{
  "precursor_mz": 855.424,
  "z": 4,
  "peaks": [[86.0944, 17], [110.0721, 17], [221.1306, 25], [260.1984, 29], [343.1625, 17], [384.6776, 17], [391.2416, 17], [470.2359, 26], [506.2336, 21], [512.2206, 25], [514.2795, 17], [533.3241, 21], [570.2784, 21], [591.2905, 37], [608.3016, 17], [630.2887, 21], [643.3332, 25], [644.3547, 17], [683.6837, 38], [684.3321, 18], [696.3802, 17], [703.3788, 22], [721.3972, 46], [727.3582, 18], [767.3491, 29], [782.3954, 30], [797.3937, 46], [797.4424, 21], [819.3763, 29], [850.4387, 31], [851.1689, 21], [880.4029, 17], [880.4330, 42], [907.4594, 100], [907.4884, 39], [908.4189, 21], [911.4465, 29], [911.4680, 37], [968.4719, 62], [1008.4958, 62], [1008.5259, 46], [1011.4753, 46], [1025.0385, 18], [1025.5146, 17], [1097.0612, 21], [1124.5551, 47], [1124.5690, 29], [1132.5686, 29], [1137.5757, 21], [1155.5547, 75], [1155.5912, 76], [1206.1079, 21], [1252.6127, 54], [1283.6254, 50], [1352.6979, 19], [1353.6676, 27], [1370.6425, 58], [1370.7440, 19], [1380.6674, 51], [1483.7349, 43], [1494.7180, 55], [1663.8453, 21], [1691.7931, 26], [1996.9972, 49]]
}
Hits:
- REAEGSHIMLGAQNVDLNLSGAFTGETSAAMLK: 99%
Mods: none
Formula: C144H236N42O50S2
Matched intensity: 64%
Bond coverage: 23 of 32
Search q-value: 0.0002
Source protein: Triosephosphate isomerase (tpiA, P0A860)
Position in protein: 52-84
Taxon: Escherichia coli
Measured neutral mass: 3417.667 Da
Residues the ladder does not order: R1-S6, T27-A30, L32-K33
Ions assigned: immonium L/I 86.09, immonium H 110.07, y2 260.20, internal-DLN 343.16, y3 391.24, b9 2+ 506.23, b16 3+ 570.28, b11 2+ 591.29, b6 630.29, b19 3+ 683.68, y7-H2O 703.38, y7 721.40, b7 767.35, b15 2+ 797.39, y8 850.44, parent-NH3 4+ 851.17, b8 880.43, y9 907.46, b17 2+ 911.45, b18 2+ 968.47, y10 1008.50, b9 1011.48, b21 2+ 1097.06, b10 1124.56, b22 2+ 1132.57, y11-H2O 1137.58, y11 1155.55, b23 2+ 1206.11, b12 1252.61, y13 1283.63, y14 1370.64, b13 1380.67, y15 1483.73, b14 1494.72, b16-NH3 1691.79

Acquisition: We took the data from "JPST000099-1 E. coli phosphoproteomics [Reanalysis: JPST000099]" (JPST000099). Biological source: Escherichia coli. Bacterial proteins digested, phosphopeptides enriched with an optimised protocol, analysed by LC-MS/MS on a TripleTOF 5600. Sample details: extract: phosphopeptide enrichment. The protease used was trypsin. The measurements were made on TripleTOF 5600.